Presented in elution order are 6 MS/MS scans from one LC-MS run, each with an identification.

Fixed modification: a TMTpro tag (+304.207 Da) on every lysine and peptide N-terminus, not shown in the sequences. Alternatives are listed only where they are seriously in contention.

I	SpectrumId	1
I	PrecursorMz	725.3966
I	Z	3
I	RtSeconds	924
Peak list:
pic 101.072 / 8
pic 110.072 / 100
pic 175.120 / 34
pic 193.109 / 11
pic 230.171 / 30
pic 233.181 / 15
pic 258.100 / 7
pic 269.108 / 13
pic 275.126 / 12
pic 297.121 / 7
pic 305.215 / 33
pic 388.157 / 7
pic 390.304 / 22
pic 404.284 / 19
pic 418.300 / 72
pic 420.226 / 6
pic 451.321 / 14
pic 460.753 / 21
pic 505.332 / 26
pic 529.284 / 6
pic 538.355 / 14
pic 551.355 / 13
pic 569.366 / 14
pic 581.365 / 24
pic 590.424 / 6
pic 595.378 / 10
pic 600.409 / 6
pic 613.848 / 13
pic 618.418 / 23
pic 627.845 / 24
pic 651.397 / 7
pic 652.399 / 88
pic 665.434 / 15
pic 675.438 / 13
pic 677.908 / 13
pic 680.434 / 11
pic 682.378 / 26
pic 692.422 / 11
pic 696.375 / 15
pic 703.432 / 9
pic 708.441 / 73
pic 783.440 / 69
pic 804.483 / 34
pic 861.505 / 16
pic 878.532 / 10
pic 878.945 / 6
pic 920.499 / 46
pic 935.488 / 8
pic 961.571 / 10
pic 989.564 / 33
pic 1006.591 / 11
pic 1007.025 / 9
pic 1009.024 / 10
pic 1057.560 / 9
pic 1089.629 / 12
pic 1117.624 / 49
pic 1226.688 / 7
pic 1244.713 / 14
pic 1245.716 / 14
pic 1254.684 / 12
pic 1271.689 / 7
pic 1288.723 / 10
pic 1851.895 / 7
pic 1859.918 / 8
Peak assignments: imm. Q 101.072, imm. H 110.072, internal HM 269.108, internal HH 275.126, tag ion 305.215, a1 390.304, b1 418.300, y1 451.321, y6^2+ 460.753, b2 505.332, y7^2+ 529.284, y2 538.355, a3 590.424, y3 595.378, b3-H2O 600.409, b3 618.418, b9^2+ 627.845, y4 652.399, b4 675.438, b10^2+ 696.375, y5 783.440, b5 804.483, b6 861.505, y14^2+ 878.945, y6 920.499, a7 961.571, b7 989.564, y7 1057.560, a8 1089.629, b8 1117.624, a9 1226.688, b9 1254.684
Shortlist:
- LSIGEGQQHHMGGSK - 0.99
PTMs: only the fixed ones; Error: +5.5 ppm; Protein match: Fibrinogen gamma chain (Fgg, Q8VCM7)

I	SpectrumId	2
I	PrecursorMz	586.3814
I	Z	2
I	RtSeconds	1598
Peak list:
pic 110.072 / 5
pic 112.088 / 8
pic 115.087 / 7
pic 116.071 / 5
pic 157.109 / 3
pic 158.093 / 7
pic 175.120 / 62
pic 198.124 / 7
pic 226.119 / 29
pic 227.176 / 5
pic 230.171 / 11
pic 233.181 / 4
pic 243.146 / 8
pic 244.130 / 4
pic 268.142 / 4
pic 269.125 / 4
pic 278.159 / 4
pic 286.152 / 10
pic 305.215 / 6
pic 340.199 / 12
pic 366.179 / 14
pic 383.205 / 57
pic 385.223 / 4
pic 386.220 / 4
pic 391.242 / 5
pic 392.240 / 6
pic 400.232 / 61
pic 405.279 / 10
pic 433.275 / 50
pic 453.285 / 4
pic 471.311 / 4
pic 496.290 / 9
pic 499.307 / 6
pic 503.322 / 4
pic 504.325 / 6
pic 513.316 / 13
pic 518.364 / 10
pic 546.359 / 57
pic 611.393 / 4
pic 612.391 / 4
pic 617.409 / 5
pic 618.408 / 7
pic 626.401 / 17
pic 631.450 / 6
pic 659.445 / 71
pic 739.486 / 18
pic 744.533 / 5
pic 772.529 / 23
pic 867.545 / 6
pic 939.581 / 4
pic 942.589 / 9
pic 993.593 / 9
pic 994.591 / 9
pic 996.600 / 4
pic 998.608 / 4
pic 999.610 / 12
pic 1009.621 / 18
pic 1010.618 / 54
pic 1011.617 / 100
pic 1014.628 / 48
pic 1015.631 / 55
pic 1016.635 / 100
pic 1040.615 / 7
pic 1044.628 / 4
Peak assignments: imm. R-NH3 112.088, y1-H2O 157.109, y1-NH3 158.093, y1 175.120, internal PQ-CO 198.124, internal PQ 226.119, internal II 227.176, y2-NH3 286.152, tag ion 305.215, y3-NH3 383.205, y3 400.232, a1 405.279, b1 433.275, y4-NH3 496.290, y4 513.316, a2 518.364, b2 546.359, y5 626.401, a3 631.450, b3 659.445, y6 739.486, a4 744.533, b4 772.529
Shortlist:
- QIIIPQR - 0.99
PTMs: only the fixed ones; Error: +6.2 ppm; Protein match: Lon protease homolog 2, peroxisomal (Lonp2, Q9DBN5)

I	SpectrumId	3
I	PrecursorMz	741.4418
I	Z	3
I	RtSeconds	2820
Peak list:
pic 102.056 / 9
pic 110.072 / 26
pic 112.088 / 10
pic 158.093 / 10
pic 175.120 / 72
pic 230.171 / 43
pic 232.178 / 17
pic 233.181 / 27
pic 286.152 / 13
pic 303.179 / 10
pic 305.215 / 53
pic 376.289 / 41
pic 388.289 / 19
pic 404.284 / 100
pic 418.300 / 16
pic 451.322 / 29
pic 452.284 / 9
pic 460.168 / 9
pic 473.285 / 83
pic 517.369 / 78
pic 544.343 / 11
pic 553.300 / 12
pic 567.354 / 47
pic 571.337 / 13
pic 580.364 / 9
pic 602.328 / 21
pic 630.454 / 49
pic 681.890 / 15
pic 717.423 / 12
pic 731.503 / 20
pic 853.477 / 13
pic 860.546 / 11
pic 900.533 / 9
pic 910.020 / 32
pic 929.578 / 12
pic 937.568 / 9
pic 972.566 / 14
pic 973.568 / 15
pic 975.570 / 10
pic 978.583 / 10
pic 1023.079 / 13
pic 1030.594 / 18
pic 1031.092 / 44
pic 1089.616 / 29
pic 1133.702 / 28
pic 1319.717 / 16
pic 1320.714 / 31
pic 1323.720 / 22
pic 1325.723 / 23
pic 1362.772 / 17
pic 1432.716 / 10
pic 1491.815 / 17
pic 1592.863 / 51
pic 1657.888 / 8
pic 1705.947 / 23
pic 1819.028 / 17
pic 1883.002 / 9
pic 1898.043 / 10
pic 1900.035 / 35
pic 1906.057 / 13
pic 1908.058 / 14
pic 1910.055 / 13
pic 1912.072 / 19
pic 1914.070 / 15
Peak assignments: imm. E 102.056, imm. R-NH3 112.088, y1-NH3 158.093, y1 175.120, y2-NH3 286.152, y2 303.179, tag ion 305.215, a1 376.289, b1 404.284, internal TEND 460.168, y4 473.285, b2 517.369, y7^2+ 567.354, y5 602.328, b3 630.454, y9^2+ 681.890, b4 731.503, y12^2+ 853.477, b5 860.546, y13^2+ 910.020, b7 1089.616, y7 1133.702, y9 1362.772, y10 1491.815, y11 1592.863, y12 1705.947, y13 1819.028
Shortlist:
- VLITENDVKEGLQR - 0.99
PTMs: only the fixed ones; Error: +4.9 ppm; Protein match: ATPase WRNIP1 (Wrnip1, Q91XU0)

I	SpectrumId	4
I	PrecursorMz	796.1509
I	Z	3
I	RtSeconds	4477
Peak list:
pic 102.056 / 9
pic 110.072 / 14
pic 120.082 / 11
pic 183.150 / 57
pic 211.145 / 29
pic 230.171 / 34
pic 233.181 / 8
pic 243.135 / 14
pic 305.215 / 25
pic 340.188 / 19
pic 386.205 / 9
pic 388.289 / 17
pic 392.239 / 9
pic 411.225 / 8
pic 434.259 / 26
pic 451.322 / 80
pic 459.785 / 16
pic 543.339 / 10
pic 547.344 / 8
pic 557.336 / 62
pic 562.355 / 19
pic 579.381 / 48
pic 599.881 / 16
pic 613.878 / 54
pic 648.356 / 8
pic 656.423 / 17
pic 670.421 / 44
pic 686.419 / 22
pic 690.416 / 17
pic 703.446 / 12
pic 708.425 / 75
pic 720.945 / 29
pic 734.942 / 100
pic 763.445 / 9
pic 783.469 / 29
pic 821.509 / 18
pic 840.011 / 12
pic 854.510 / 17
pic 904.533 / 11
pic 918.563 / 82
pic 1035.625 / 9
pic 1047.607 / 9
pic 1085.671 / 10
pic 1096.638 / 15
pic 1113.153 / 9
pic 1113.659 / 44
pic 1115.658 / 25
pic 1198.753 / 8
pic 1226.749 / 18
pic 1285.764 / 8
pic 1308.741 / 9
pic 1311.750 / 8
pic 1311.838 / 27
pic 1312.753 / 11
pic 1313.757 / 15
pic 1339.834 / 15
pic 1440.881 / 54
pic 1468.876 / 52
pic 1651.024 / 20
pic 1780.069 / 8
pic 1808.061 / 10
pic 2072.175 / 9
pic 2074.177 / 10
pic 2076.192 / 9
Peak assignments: imm. E 102.056, internal PI-CO 183.150, internal PI 211.145, internal LE 243.135, tag ion 305.215, internal LEP 340.188, b4-NH3^2+ 392.239, internal PALE 411.225, b1 434.259, y1 451.322, y5^2+ 459.785, b2 547.344, b7^2+ 557.336, y2-NH3 562.355, y2 579.381, b8^2+ 613.878, b9^2+ 670.421, b3-NH3 686.419, y3-H2O 690.416, b3 703.446, y3 708.425, b10^2+ 734.942, b11^2+ 783.469, y4 821.509, b12^2+ 840.011, b5-NH3 854.510, b13^2+ 904.533, y5 918.563, y6 1047.607, a7 1085.671, b7-NH3 1096.638, b7 1113.659, a8 1198.753, b8 1226.749, a9 1311.838, b9 1339.834, a10 1440.881, b10 1468.876, a13 1780.069, b13 1808.061
Shortlist:
- EIRPALELLEPIEQK - 0.99
PTMs: only the fixed ones; Error: +7.5 ppm; Protein match: Rab GDP dissociation inhibitor beta (Gdi2, Q61598)

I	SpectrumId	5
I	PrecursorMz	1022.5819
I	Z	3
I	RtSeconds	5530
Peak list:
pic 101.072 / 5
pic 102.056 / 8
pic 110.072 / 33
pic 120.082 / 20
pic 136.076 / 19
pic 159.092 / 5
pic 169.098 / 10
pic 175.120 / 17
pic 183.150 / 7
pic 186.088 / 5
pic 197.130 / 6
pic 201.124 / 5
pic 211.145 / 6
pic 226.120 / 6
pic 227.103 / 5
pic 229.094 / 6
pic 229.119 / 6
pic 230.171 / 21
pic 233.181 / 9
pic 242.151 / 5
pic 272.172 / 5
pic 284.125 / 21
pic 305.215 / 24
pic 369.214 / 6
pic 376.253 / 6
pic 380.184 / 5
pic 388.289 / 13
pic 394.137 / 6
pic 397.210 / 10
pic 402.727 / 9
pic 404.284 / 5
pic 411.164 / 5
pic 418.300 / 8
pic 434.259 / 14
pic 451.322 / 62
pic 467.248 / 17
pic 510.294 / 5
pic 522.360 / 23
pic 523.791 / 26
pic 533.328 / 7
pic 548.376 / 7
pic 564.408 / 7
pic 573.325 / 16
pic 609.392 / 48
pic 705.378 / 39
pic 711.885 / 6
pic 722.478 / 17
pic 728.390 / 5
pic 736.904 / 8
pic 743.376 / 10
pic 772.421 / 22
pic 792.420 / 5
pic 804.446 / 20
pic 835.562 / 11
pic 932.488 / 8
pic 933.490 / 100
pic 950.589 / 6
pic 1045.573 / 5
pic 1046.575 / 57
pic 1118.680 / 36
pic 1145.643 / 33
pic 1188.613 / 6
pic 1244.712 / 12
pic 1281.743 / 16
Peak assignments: imm. E 102.056, imm. Y 136.076, internal PA 169.098, internal NA 186.088, internal LS 201.124, internal NN 229.094, internal VE 229.119, internal GAI 242.151, internal PAD 284.125, tag ion 305.215, internal PADL 397.210, b1 434.259, y1 451.322, internal PADLL 510.294, y2 522.360, b2 533.328, y3 609.392, b4 705.378, y4 722.478, b5 804.446, y5 835.562, b6 933.490, y6 950.589, b7 1046.575, y8 1118.680, b8 1145.643, b9 1244.712, y9 1281.743
Shortlist:
- EVGDVEIVVNNAGAIYPADLLSAK - 0.99
PTMs: only the fixed ones; Error: +9.7 ppm; Protein match: 17-beta-hydroxysteroid dehydrogenase 13 (Hsd17b13, Q8VCR2)

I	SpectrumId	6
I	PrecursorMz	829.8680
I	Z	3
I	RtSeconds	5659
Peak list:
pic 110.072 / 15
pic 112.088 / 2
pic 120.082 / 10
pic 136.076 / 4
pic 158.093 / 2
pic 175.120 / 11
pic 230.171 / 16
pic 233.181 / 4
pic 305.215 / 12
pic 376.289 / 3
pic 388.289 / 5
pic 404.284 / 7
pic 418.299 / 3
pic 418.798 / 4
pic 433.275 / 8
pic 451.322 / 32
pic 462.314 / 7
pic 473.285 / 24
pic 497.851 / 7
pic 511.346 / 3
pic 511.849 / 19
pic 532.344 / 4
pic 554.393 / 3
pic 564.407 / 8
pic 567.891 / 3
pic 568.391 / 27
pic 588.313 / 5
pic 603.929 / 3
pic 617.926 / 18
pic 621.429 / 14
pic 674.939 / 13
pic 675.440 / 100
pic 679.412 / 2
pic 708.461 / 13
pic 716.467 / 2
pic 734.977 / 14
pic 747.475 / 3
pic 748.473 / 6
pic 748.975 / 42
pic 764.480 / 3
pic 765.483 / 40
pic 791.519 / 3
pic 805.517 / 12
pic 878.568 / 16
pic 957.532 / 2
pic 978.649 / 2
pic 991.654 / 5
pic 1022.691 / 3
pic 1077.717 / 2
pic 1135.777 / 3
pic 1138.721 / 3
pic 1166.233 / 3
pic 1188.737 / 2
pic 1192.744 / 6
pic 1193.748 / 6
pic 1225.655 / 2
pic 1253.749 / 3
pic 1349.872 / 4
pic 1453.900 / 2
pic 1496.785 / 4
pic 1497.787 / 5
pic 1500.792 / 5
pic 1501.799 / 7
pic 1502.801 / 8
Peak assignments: imm. F 120.082, tag ion 305.215, a1 376.289, b1 404.284, b2^2+ 418.798, y1 451.322, b3^2+ 462.314, b4^2+ 511.849, y2 564.407, b5^2+ 568.391, b6^2+ 617.926, y3 621.429, b7^2+ 675.440, y4 708.461, y5-H2O 747.475, b8^2+ 748.975, y5 765.483, b9^2+ 805.517, y6 878.568, y7 991.654, b4 1022.691, b5 1135.777, y8 1138.721, y9 1253.749, b7 1349.872
Shortlist:
- VKSVLVDFLIGSGLK - 0.99
PTMs: only the fixed ones; Error: +6.6 ppm; Protein match: Inositol-3-phosphate synthase 1 (Isyna1, Q9JHU9)

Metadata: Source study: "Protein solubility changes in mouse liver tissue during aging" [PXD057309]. Species sampled: Mus musculus. The study examines how protein solubility changes in mouse liver with age, profiling soluble and insoluble (insolubilome) protein fractions. Liver tissue fractions from mice of different ages were TMT 18-plex labelled, pooled and fractionated, so each run holds all conditions. Experimental condition: run type: fraction series; material: liver; fraction: 48. Protease: trypsin. Instrument: Orbitrap Exploris 480 (fragmentation by HCD).